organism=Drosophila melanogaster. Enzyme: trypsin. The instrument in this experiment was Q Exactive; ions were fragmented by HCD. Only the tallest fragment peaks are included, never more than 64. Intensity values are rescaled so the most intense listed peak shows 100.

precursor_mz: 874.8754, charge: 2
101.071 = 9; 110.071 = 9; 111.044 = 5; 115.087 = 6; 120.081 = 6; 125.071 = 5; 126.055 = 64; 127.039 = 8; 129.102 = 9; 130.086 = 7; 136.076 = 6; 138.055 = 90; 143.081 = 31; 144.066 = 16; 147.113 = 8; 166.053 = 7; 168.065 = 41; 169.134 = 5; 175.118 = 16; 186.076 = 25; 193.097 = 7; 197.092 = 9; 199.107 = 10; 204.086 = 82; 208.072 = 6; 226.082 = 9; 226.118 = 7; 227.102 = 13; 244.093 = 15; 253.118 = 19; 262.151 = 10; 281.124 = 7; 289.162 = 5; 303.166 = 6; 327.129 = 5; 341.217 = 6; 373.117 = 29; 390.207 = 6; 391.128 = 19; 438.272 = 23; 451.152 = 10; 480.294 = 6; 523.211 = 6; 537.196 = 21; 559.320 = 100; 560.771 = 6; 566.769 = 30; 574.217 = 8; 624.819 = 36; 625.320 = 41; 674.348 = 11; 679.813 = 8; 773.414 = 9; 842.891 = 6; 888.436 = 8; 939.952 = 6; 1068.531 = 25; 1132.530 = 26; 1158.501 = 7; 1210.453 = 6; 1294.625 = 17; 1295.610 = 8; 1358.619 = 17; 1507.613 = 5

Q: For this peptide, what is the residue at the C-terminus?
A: Arginine (R).

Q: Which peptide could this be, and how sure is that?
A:
* ENM(ox)PEPM(ox)DVDPSLSR	high

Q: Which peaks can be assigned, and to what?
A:
y1 175.12
y2 262.15
y5 559.32
y6 674.35
y7 773.41
y8 888.44
y10 1132.53
y10(2+) 566.77
y12 1358.62
y12(2+) 679.81
b2 244.09
b3 391.13
y10-CH4SO 1068.53
y12-CH4SO 1294.63
b2-H2O 226.08
b3-CH4SO 327.13
b3-H2O 373.12
int PM(ox)DVD 574.22

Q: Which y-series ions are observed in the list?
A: y1, y2, y5, y6, y7, y8, y10 and y12.

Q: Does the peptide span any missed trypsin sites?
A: The peptide contains none.